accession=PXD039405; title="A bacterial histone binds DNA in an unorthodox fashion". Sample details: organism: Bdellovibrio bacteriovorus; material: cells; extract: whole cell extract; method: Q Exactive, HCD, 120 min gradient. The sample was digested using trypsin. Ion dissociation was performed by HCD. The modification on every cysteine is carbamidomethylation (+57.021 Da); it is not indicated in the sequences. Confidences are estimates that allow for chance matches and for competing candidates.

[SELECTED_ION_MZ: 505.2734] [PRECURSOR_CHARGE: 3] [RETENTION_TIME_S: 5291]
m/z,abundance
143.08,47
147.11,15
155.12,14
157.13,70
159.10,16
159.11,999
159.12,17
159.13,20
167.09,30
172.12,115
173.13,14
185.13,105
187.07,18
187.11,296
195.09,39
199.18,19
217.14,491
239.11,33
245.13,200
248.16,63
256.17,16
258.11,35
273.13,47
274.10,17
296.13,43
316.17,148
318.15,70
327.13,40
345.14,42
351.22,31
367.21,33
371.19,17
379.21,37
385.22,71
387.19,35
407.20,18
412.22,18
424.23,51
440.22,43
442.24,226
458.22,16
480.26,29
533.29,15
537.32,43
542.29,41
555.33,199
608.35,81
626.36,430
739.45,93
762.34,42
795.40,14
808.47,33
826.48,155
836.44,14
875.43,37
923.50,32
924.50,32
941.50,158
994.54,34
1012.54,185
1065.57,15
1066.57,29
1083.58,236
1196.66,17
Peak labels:
159.11 → a2+
217.14 → internal-ML-CO
626.36 → y6+
187.11 → b2+
1083.58 → y11+
442.24 → y4+
245.13 → internal-ML
555.33 → y5+
1012.54 → y10+
941.50 → y9+
826.48 → y8+
316.17 → internal-MLA
185.13 → internal-LA
739.45 → y7+
608.35 → y6-H2O+
385.22 → y3+
157.13 → internal-LA-CO
318.15 → b3+
248.16 → y2+
424.23 → y4-H2O+
143.08 → internal-AA
296.13 → internal-GHT
537.32 → y5-H2O+
345.14 → internal-AADS
542.29 → y11++
195.09 → internal-GH
379.21 → internal-ALGH
387.19 → internal-ADSI
258.11 → internal-AAD
994.54 → y10-H2O+
808.47 → y8-H2O+
367.21 → y3-H2O+
239.11 → internal-HT
924.50 → y9-H2O+ iso1
923.50 → y9-H2O+
167.09 → internal-GH-CO
187.07 → internal-AD
371.19 → internal-LAAD
274.10 → internal-ADS
1196.66 → y12+
256.17 → internal-LAA
147.11 → y1+
1065.57 → y11-H2O+
533.29 → y11-H2O++
Match: SVMLAADSIALGHTK
Assignment confidence: firm
Elemental formula: C65H112N18O21S; Mass error: +0.9 ppm; Share of listed intensity explained: 89%; Bonds covered: 13 of 14; Measured neutral mass: 1512.798 Da